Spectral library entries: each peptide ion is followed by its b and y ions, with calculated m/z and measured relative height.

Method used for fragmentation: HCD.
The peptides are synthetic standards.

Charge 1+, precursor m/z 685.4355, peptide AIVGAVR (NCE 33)
(175.119,100) "y1",
(185.128,21) "b2",
(274.187,10) "y2",
(284.197,6) "b3",
(341.218,27) "b4",
(402.246,8) "y4",
(412.255,51) "b5",
(501.314,10) "y5",
(511.324,10) "b6"

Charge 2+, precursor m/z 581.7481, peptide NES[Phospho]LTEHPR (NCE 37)
(175.119,22) "y1",
(244.093,15) "b2",
(269.640,1) "y4++",
(272.172,100) "y2",
(320.164,7) "y5++",
(376.706,3) "y6++",
(409.231,62) "y3",
(411.091,6) "b3",
(538.273,39) "y4",
(639.321,93) "y5",
(752.405,59) "y6",
(919.403,5) "y7"

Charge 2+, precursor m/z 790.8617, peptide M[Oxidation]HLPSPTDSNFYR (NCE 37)
(175.119,12) "y1",
(285.102,70) "b2",
(338.182,2) "y2",
(398.186,37) "b3",
(485.251,1) "y3",
(500.230,3) "y8++",
(582.270,3) "b5",
(686.326,34) "y5",
(801.353,4) "y6",
(902.400,3) "y7",
(982.430,2) "b9",
(999.453,12) "y8",
(1086.485,5) "y9",
(1183.538,100) "y10",
(1296.622,12) "y11"

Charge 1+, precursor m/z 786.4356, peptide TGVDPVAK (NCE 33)
(147.113,3) "y1",
(159.076,4) "b2",
(218.150,27) "y2",
(258.145,4) "b3",
(317.218,5) "y3",
(373.172,25) "b4",
(414.271,100) "y4",
(470.225,13) "b5",
(529.298,11) "y5",
(569.293,13) "b6",
(628.366,2) "y6",
(640.330,10) "b7",
(685.388,2) "y7"

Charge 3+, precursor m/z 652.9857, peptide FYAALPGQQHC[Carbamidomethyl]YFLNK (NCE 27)
(147.113,3) "y1",
(261.156,8) "y2",
(311.139,22) "b2",
(374.240,3) "y3",
(382.176,13) "b3",
(453.213,6) "b4",
(521.308,3) "y4",
(566.297,1) "b5",
(647.803,3) "y10++",
(684.372,1) "y5",
(696.330,100) "y11++",
(752.872,18) "y12++",
(788.390,12) "y13++",
(823.909,40) "y14++",
(844.402,2) "y6",
(905.441,4) "y15++",
(981.461,3) "y7",
(1109.520,2) "y8",
(1294.600,1) "y10",
(1391.652,7) "y11"

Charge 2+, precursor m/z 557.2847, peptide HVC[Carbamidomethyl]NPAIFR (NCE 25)
(175.119,16) "y1",
(237.135,59) "b2",
(322.187,9) "y2",
(397.165,3) "b3",
(435.271,6) "y3",
(439.221,6) "y7++",
(488.755,3) "y8++",
(506.309,6) "y4",
(511.208,8) "b4",
(603.361,14) "y5",
(679.298,2) "b6",
(717.404,12) "y6",
(792.382,4) "b7",
(877.435,100) "y7",
(939.451,3) "b8",
(976.503,28) "y8"

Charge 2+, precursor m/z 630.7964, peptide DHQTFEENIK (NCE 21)
(147.113,10) "y1",
(253.093,100) "b2",
(260.197,4) "y2",
(374.240,7) "y3",
(381.152,39) "b3",
(482.199,13) "b4",
(501.202,3) "b8++",
(503.282,10) "y4",
(504.753,4) "y8++",
(557.744,3) "b9++",
(573.283,56) "y9++",
(629.268,5) "b5",
(632.325,12) "y5",
(758.310,9) "b6",
(779.393,20) "y6",
(880.441,57) "y7",
(887.353,7) "b7",
(1001.396,9) "b8",
(1008.500,73) "y8",
(1114.480,12) "b9"

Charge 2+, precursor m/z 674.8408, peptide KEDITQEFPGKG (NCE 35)
(204.134,30) "y2",
(258.145,8) "b2",
(261.156,24) "y3",
(358.208,100) "y4",
(373.172,14) "b3",
(486.256,7) "b4",
(505.277,19) "y5",
(634.320,4) "y6",
(715.362,5) "b6",
(762.378,3) "y7",
(844.405,12) "b7",
(863.426,8) "y8",
(976.510,2) "y9",
(991.473,9) "b8",
(1091.537,5) "y10",
(1145.547,2) "b10",
(1220.579,3) "y11"